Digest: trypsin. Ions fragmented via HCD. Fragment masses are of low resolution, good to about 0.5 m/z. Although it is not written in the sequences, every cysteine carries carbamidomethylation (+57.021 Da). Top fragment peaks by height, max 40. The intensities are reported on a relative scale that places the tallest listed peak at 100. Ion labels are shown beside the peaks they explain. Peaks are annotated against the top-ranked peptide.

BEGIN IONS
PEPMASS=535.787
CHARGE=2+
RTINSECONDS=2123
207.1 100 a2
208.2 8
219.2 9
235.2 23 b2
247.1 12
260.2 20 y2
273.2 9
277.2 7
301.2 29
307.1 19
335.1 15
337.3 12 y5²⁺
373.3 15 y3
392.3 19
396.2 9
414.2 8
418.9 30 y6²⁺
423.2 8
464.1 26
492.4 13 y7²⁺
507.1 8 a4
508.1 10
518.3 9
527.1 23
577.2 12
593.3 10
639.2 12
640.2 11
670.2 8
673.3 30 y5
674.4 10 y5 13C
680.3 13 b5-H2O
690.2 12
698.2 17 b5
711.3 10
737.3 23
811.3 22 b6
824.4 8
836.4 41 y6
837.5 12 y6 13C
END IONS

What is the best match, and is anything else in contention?
SFYHYLLK
Probability correct: 98%

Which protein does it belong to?
UPF0346 protein YozE (yozE, O31864), residues 3 to 10.